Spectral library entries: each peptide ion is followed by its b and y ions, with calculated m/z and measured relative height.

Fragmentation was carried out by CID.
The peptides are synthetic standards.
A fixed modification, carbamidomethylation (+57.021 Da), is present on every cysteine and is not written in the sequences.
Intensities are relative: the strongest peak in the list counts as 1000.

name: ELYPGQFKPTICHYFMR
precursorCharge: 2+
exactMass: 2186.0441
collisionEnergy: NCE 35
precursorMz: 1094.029
peaks:
- mz: 453.228
  intensity: 20
  ion: "y3"
- mz: 560.271
  intensity: 10
  ion: "b5"
- mz: 616.291
  intensity: 30
  ion: "y4"
- mz: 637.843
  intensity: 30
  ion: "b11 2+"
- mz: 688.330
  intensity: 20
  ion: "b6"
- mz: 753.350
  intensity: 50
  ion: "y5"
- mz: 814.397
  intensity: 20
  ion: "y12 2+"
- mz: 835.398
  intensity: 30
  ion: "b7"
- mz: 842.908
  intensity: 20
  ion: "y13 2+"
- mz: 891.434
  intensity: 960
  ion: "y14 2+"
- mz: 913.381
  intensity: 130
  ion: "y6"
- mz: 963.493
  intensity: 30
  ion: "b8"
- mz: 972.966
  intensity: 210
  ion: "y15 2+"
- mz: 1026.465
  intensity: 70
  ion: "y7"
- mz: 1029.508
  intensity: 100
  ion: "y16 2+"
- mz: 1127.512
  intensity: 10
  ion: "y8"
- mz: 1224.565
  intensity: 1000
  ion: "y9"
- mz: 1274.678
  intensity: 30
  ion: "b11"
- mz: 1352.660
  intensity: 200
  ion: "y10"
- mz: 1434.709
  intensity: 10
  ion: "b12"
- mz: 1499.729
  intensity: 180
  ion: "y11"
- mz: 1571.767
  intensity: 20
  ion: "b13"
- mz: 1627.787
  intensity: 20
  ion: "y12"
- mz: 1684.809
  intensity: 20
  ion: "y13"
- mz: 1734.831
  intensity: 20
  ion: "b14"
- mz: 1781.861
  intensity: 90
  ion: "y14"

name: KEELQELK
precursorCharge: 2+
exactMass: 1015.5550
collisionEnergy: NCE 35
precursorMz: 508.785
peaks:
- mz: 147.113
  intensity: 20
  ion: "y1"
- mz: 258.145
  intensity: 20
  ion: "b2"
- mz: 260.197
  intensity: 220
  ion: "y2"
- mz: 387.187
  intensity: 10
  ion: "b3"
- mz: 389.239
  intensity: 20
  ion: "y3"
- mz: 500.271
  intensity: 1000
  ion: "b4"
- mz: 517.298
  intensity: 20
  ion: "y4"
- mz: 628.330
  intensity: 20
  ion: "b5"
- mz: 630.382
  intensity: 80
  ion: "y5"
- mz: 757.373
  intensity: 300
  ion: "b6"
- mz: 759.425
  intensity: 230
  ion: "y6"
- mz: 870.457
  intensity: 150
  ion: "b7"
- mz: 888.467
  intensity: 450
  ion: "y7"

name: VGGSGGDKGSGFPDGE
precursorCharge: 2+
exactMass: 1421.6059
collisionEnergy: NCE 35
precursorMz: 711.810
peaks:
- mz: 301.151
  intensity: 20
  ion: "b4"
- mz: 329.661
  intensity: 30
  ion: "b8 2+"
- mz: 417.162
  intensity: 570
  ion: "y4"
- mz: 447.204
  intensity: 10
  ion: "y9 2+"
- mz: 503.733
  intensity: 10
  ion: "b12 2+"
- mz: 504.717
  intensity: 10
  ion: "y10 2+"
- mz: 530.221
  intensity: 30
  ion: "b7"
- mz: 533.228
  intensity: 10
  ion: "y11 2+"
- mz: 552.259
  intensity: 30
  ion: "b13 2+"
- mz: 561.739
  intensity: 20
  ion: "y12 2+"
- mz: 564.230
  intensity: 70
  ion: "y5"
- mz: 605.255
  intensity: 50
  ion: "y13 2+"
- mz: 609.773
  intensity: 170
  ion: "b14 2+"
- mz: 621.251
  intensity: 50
  ion: "y6"
- mz: 633.765
  intensity: 40
  ion: "y14 2+"
- mz: 638.284
  intensity: 110
  ion: "b15 2+"
- mz: 658.315
  intensity: 50
  ion: "b8"
- mz: 662.276
  intensity: 50
  ion: "y15 2+"
- mz: 765.305
  intensity: 40
  ion: "y8"
- mz: 802.369
  intensity: 70
  ion: "b10"
- mz: 859.390
  intensity: 70
  ion: "b11"
- mz: 893.400
  intensity: 30
  ion: "y9"
- mz: 1006.459
  intensity: 1000
  ion: "b12"
- mz: 1008.427
  intensity: 40
  ion: "y10"
- mz: 1065.448
  intensity: 30
  ion: "y11"
- mz: 1122.470
  intensity: 40
  ion: "y12"
- mz: 1209.502
  intensity: 10
  ion: "y13"

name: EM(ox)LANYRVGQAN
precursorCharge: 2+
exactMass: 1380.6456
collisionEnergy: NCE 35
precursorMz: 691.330
peaks:
- mz: 204.098
  intensity: 40
  ion: "y2"
- mz: 277.085
  intensity: 110
  ion: "b2"
- mz: 332.156
  intensity: 60
  ion: "y3"
- mz: 389.178
  intensity: 200
  ion: "y4"
- mz: 390.169
  intensity: 150
  ion: "b3"
- mz: 461.206
  intensity: 110
  ion: "b4"
- mz: 488.246
  intensity: 530
  ion: "y5"
- mz: 496.749
  intensity: 20
  ion: "y9 2+"
- mz: 525.755
  intensity: 120
  ion: "b9 2+"
- mz: 553.291
  intensity: 120
  ion: "y10 2+"
- mz: 575.249
  intensity: 160
  ion: "b5"
- mz: 589.785
  intensity: 500
  ion: "b10 2+"
- mz: 625.303
  intensity: 510
  ion: "b11 2+"
- mz: 644.347
  intensity: 920
  ion: "y6"
- mz: 738.313
  intensity: 140
  ion: "b6"
- mz: 807.411
  intensity: 790
  ion: "y7"
- mz: 894.414
  intensity: 390
  ion: "b7"
- mz: 921.454
  intensity: 1000
  ion: "y8"
- mz: 992.491
  intensity: 480
  ion: "y9"
- mz: 993.482
  intensity: 610
  ion: "b8"
- mz: 1050.504
  intensity: 130
  ion: "b9"
- mz: 1105.575
  intensity: 410
  ion: "y10"
- mz: 1178.562
  intensity: 100
  ion: "b10"
- mz: 1249.599
  intensity: 10
  ion: "b11"

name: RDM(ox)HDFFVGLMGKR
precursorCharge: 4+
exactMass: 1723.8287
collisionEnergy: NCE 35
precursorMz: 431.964
peaks:
- mz: 175.119
  intensity: 104
  ion: "y1"
- mz: 186.081
  intensity: 21
  ion: "b4 3+"
- mz: 246.142
  intensity: 167
  ion: "y4 2+"
- mz: 272.135
  intensity: 479
  ion: "b2"
- mz: 273.447
  intensity: 62
  ion: "b6 3+"
- mz: 278.618
  intensity: 104
  ion: "b4 2+"
- mz: 303.214
  intensity: 83
  ion: "y2"
- mz: 331.194
  intensity: 104
  ion: "y6 2+"
- mz: 336.132
  intensity: 375
  ion: "b5 2+"
- mz: 355.492
  intensity: 21
  ion: "b8 3+"
- mz: 360.235
  intensity: 479
  ion: "y3"
- mz: 374.499
  intensity: 21
  ion: "b9 3+"
- mz: 380.729
  intensity: 125
  ion: "y7 2+"
- mz: 390.543
  intensity: 42
  ion: "y10 3+"
- mz: 409.666
  intensity: 229
  ion: "b6 2+"
- mz: 412.194
  intensity: 62
  ion: "b10 3+"
- mz: 419.171
  intensity: 83
  ion: "b3"
- mz: 454.263
  intensity: 167
  ion: "y8 2+"
- mz: 474.881
  intensity: 42
  ion: "b12 3+"
- mz: 483.200
  intensity: 167
  ion: "b7 2+"
- mz: 485.241
  intensity: 1000
  ion: "y12 3+"
- mz: 491.276
  intensity: 396
  ion: "y4"
- mz: 517.580
  intensity: 42
  ion: "b13 3+"
- mz: 523.583
  intensity: 42
  ion: "y13 3+"
- mz: 527.797
  intensity: 458
  ion: "y9 2+"
- mz: 532.735
  intensity: 167
  ion: "b8 2+"
- mz: 556.230
  intensity: 62
  ion: "b4"
- mz: 561.245
  intensity: 917
  ion: "b9 2+"
- mz: 585.310
  intensity: 458
  ion: "y10 2+"
- mz: 604.360
  intensity: 146
  ion: "y5"
- mz: 617.787
  intensity: 208
  ion: "b10 2+"
- mz: 653.840
  intensity: 42
  ion: "y11 2+"
- mz: 661.381
  intensity: 146
  ion: "y6"
- mz: 671.257
  intensity: 21
  ion: "b5"
- mz: 760.450
  intensity: 42
  ion: "y7"

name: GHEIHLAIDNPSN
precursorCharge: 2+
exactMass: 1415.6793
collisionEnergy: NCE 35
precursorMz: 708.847
peaks:
- mz: 317.146
  intensity: 410
  ion: "y3"
- mz: 324.130
  intensity: 30
  ion: "b3"
- mz: 431.188
  intensity: 130
  ion: "y4"
- mz: 437.214
  intensity: 30
  ion: "b4"
- mz: 546.215
  intensity: 120
  ion: "y5"
- mz: 547.285
  intensity: 20
  ion: "y10 2+"
- mz: 550.778
  intensity: 60
  ion: "b10 2+"
- mz: 574.273
  intensity: 60
  ion: "b5"
- mz: 599.304
  intensity: 160
  ion: "b11 2+"
- mz: 611.807
  intensity: 30
  ion: "y11 2+"
- mz: 642.820
  intensity: 1000
  ion: "b12 2+"
- mz: 659.299
  intensity: 150
  ion: "y6"
- mz: 680.336
  intensity: 40
  ion: "y12 2+"
- mz: 687.357
  intensity: 260
  ion: "b6"
- mz: 730.337
  intensity: 80
  ion: "y7"
- mz: 758.394
  intensity: 230
  ion: "b7"
- mz: 843.421
  intensity: 40
  ion: "y8"
- mz: 871.478
  intensity: 440
  ion: "b8"
- mz: 980.480
  intensity: 50
  ion: "y9"
- mz: 986.505
  intensity: 340
  ion: "b9"
- mz: 1093.564
  intensity: 20
  ion: "y10"
- mz: 1100.548
  intensity: 570
  ion: "b10"
- mz: 1222.606
  intensity: 60
  ion: "y11"
- mz: 1284.633
  intensity: 20
  ion: "b12"

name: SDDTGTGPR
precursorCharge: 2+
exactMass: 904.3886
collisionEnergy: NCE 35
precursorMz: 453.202
peaks:
- mz: 175.119
  intensity: 154
  ion: "y1"
- mz: 203.066
  intensity: 385
  ion: "b2"
- mz: 272.172
  intensity: 115
  ion: "y2"
- mz: 318.093
  intensity: 308
  ion: "b3"
- mz: 329.193
  intensity: 500
  ion: "y3"
- mz: 352.172
  intensity: 77
  ion: "y7 2+"
- mz: 409.686
  intensity: 38
  ion: "y8 2+"
- mz: 419.141
  intensity: 423
  ion: "b4"
- mz: 430.241
  intensity: 308
  ion: "y4"
- mz: 476.162
  intensity: 115
  ion: "b5"
- mz: 487.262
  intensity: 731
  ion: "y5"
- mz: 577.210
  intensity: 192
  ion: "b6"
- mz: 588.310
  intensity: 423
  ion: "y6"
- mz: 703.337
  intensity: 1000
  ion: "y7"

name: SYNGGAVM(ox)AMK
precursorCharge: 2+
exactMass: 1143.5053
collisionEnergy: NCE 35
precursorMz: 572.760
peaks:
- mz: 251.103
  intensity: 255
  ion: "b2"
- mz: 278.153
  intensity: 43
  ion: "y2"
- mz: 333.669
  intensity: 21
  ion: "y6 2+"
- mz: 349.190
  intensity: 128
  ion: "y3"
- mz: 365.146
  intensity: 64
  ion: "b3"
- mz: 422.167
  intensity: 106
  ion: "b4"
- mz: 447.712
  intensity: 447
  ion: "y9 2+"
- mz: 479.188
  intensity: 64
  ion: "b5"
- mz: 496.226
  intensity: 277
  ion: "y4"
- mz: 529.244
  intensity: 128
  ion: "y10 2+"
- mz: 550.226
  intensity: 340
  ion: "b6"
- mz: 595.294
  intensity: 319
  ion: "y5"
- mz: 649.294
  intensity: 64
  ion: "b7"
- mz: 666.331
  intensity: 106
  ion: "y6"
- mz: 723.353
  intensity: 277
  ion: "y7"
- mz: 780.374
  intensity: 596
  ion: "y8"
- mz: 796.329
  intensity: 64
  ion: "b8"
- mz: 867.367
  intensity: 64
  ion: "b9"
- mz: 894.417
  intensity: 1000
  ion: "y9"
- mz: 998.407
  intensity: 192
  ion: "b10"

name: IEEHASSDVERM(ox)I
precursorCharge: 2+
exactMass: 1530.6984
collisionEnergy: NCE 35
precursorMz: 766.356
peaks:
- mz: 377.672
  intensity: 67
  ion: "b7 2+"
- mz: 433.208
  intensity: 67
  ion: "y7 2+"
- mz: 435.238
  intensity: 200
  ion: "y3"
- mz: 484.720
  intensity: 100
  ion: "b9 2+"
- mz: 509.235
  intensity: 233
  ion: "b4"
- mz: 512.242
  intensity: 67
  ion: "y9 2+"
- mz: 549.241
  intensity: 933
  ion: "b10 2+"
- mz: 564.281
  intensity: 233
  ion: "y4"
- mz: 580.273
  intensity: 1000
  ion: "b5"
- mz: 627.291
  intensity: 300
  ion: "b11 2+"
- mz: 645.293
  intensity: 1000
  ion: "y11 2+"
- mz: 663.349
  intensity: 500
  ion: "y5"
- mz: 667.305
  intensity: 267
  ion: "b6"
- mz: 700.809
  intensity: 567
  ion: "b12 2+"
- mz: 709.814
  intensity: 700
  ion: "y12 2+"
- mz: 778.376
  intensity: 67
  ion: "y6"
- mz: 865.408
  intensity: 400
  ion: "y7"
- mz: 869.364
  intensity: 467
  ion: "b8"
- mz: 952.440
  intensity: 833
  ion: "y8"
- mz: 968.432
  intensity: 233
  ion: "b9"
- mz: 1023.478
  intensity: 800
  ion: "y9"
- mz: 1097.475
  intensity: 200
  ion: "b10"
- mz: 1160.536
  intensity: 100
  ion: "y10"
- mz: 1253.576
  intensity: 167
  ion: "b11"

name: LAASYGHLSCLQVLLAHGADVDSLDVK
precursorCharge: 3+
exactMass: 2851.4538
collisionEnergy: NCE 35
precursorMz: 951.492
peaks:
- mz: 338.679
  intensity: 20
  ion: "y6 2+"
- mz: 350.674
  intensity: 10
  ion: "b7 2+"
- mz: 361.208
  intensity: 50
  ion: "y3"
- mz: 388.213
  intensity: 10
  ion: "y7 2+"
- mz: 407.216
  intensity: 10
  ion: "b8 2+"
- mz: 445.727
  intensity: 20
  ion: "y8 2+"
- mz: 450.732
  intensity: 10
  ion: "b9 2+"
- mz: 481.245
  intensity: 20
  ion: "y9 2+"
- mz: 506.261
  intensity: 20
  ion: "b5"
- mz: 509.756
  intensity: 20
  ion: "y10 2+"
- mz: 530.748
  intensity: 20
  ion: "b10 2+"
- mz: 561.324
  intensity: 130
  ion: "y5"
- mz: 563.282
  intensity: 20
  ion: "b6"
- mz: 578.286
  intensity: 80
  ion: "y11 2+"
- mz: 587.290
  intensity: 40
  ion: "b11 2+"
- mz: 613.804
  intensity: 30
  ion: "y12 2+"
- mz: 651.319
  intensity: 130
  ion: "b12 2+"
- mz: 670.346
  intensity: 30
  ion: "y13 2+"
- mz: 676.351
  intensity: 80
  ion: "y6"
- mz: 700.341
  intensity: 230
  ion: "b7"
- mz: 726.888
  intensity: 60
  ion: "y14 2+"
- mz: 757.395
  intensity: 120
  ion: "b14 2+"
- mz: 775.420
  intensity: 160
  ion: "y7"
- mz: 776.422
  intensity: 60
  ion: "y15 2+"
- mz: 813.425
  intensity: 140
  ion: "b8"
- mz: 813.937
  intensity: 100
  ion: "b15 2+"
- mz: 840.452
  intensity: 90
  ion: "y16 2+"
- mz: 849.456
  intensity: 50
  ion: "b16 2+"
- mz: 890.447
  intensity: 220
  ion: "y8"
- mz: 896.994
  intensity: 50
  ion: "y17 2+"
- mz: 900.457
  intensity: 110
  ion: "b9"
- mz: 917.985
  intensity: 110
  ion: "b17 2+"
- mz: 961.484
  intensity: 40
  ion: "y9"
- mz: 977.009
  intensity: 60
  ion: "y18 2+"
- mz: 982.015
  intensity: 130
  ion: "b19 2+"
- mz: 1018.505
  intensity: 470
  ion: "y10"
- mz: 1020.525
  intensity: 390
  ion: "y19 2+"
- mz: 1039.528
  intensity: 170
  ion: "b20 2+"
- mz: 1060.488
  intensity: 100
  ion: "b10"
- mz: 1077.067
  intensity: 290
  ion: "y20 2+"
- mz: 1089.062
  intensity: 170
  ion: "b21 2+"
- mz: 1145.597
  intensity: 70
  ion: "y21 2+"
- mz: 1146.576
  intensity: 490
  ion: "b22 2+"
- mz: 1155.564
  intensity: 310
  ion: "y11"
- mz: 1174.107
  intensity: 400
  ion: "y22 2+"
- mz: 1190.092
  intensity: 70
  ion: "b23 2+"
- mz: 1226.601
  intensity: 210
  ion: "y12"
- mz: 1246.634
  intensity: 80
  ion: "b24 2+"
- mz: 1255.639
  intensity: 140
  ion: "y23 2+"
- mz: 1299.155
  intensity: 60
  ion: "y24 2+"
- mz: 1301.631
  intensity: 100
  ion: "b12"
- mz: 1304.147
  intensity: 1000
  ion: "b25 2+"
- mz: 1334.674
  intensity: 30
  ion: "y25 2+"
- mz: 1339.685
  intensity: 130
  ion: "y13"
- mz: 1353.681
  intensity: 250
  ion: "b26 2+"
- mz: 1370.192
  intensity: 10
  ion: "y26 2+"
- mz: 1400.699
  intensity: 70
  ion: "b13"
- mz: 1452.769
  intensity: 50
  ion: "y14"
- mz: 1513.783
  intensity: 80
  ion: "b14"
- mz: 1551.838
  intensity: 20
  ion: "y15"
- mz: 1626.867
  intensity: 90
  ion: "b15"
- mz: 1697.904
  intensity: 90
  ion: "b16"
- mz: 1792.980
  intensity: 10
  ion: "y17"
- mz: 1834.963
  intensity: 10
  ion: "b17"

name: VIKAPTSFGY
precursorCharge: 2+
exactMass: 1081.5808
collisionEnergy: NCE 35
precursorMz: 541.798
peaks:
- mz: 182.081
  intensity: 30
  ion: "y1"
- mz: 213.160
  intensity: 160
  ion: "b2"
- mz: 239.103
  intensity: 70
  ion: "y2"
- mz: 341.255
  intensity: 80
  ion: "b3"
- mz: 386.171
  intensity: 50
  ion: "y3"
- mz: 412.292
  intensity: 110
  ion: "b4"
- mz: 422.750
  intensity: 10
  ion: "b8 2+"
- mz: 435.721
  intensity: 10
  ion: "y8 2+"
- mz: 451.261
  intensity: 90
  ion: "b9 2+"
- mz: 473.203
  intensity: 50
  ion: "y4"
- mz: 492.263
  intensity: 40
  ion: "y9 2+"
- mz: 509.345
  intensity: 40
  ion: "b5"
- mz: 574.251
  intensity: 30
  ion: "y5"
- mz: 610.392
  intensity: 40
  ion: "b6"
- mz: 671.304
  intensity: 170
  ion: "y6"
- mz: 697.424
  intensity: 70
  ion: "b7"
- mz: 742.341
  intensity: 430
  ion: "y7"
- mz: 844.493
  intensity: 160
  ion: "b8"
- mz: 870.436
  intensity: 1000
  ion: "y8"
- mz: 901.514
  intensity: 100
  ion: "b9"
- mz: 983.520
  intensity: 30
  ion: "y9"

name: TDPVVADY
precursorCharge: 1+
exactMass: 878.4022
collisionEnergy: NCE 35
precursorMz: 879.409
peaks:
- mz: 297.108
  intensity: 40
  ion: "y2"
- mz: 314.135
  intensity: 20
  ion: "b3"
- mz: 368.145
  intensity: 10
  ion: "y3"
- mz: 413.203
  intensity: 140
  ion: "b4"
- mz: 467.214
  intensity: 140
  ion: "y4"
- mz: 512.271
  intensity: 740
  ion: "b5"
- mz: 566.282
  intensity: 20
  ion: "y5"
- mz: 583.309
  intensity: 800
  ion: "b6"
- mz: 663.335
  intensity: 1000
  ion: "y6"
- mz: 698.336
  intensity: 880
  ion: "b7"

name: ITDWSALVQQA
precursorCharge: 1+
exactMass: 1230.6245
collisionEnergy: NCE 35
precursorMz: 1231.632
peaks:
- mz: 516.245
  intensity: 20
  ion: "b4"
- mz: 558.325
  intensity: 50
  ion: "y5"
- mz: 629.362
  intensity: 40
  ion: "y6"
- mz: 674.314
  intensity: 110
  ion: "b6"
- mz: 716.394
  intensity: 40
  ion: "y7"
- mz: 787.398
  intensity: 280
  ion: "b7"
- mz: 886.467
  intensity: 1000
  ion: "b8"
- mz: 902.473
  intensity: 40
  ion: "y8"
- mz: 1014.525
  intensity: 370
  ion: "b9"
- mz: 1017.500
  intensity: 30
  ion: "y9"
- mz: 1142.584
  intensity: 730
  ion: "b10"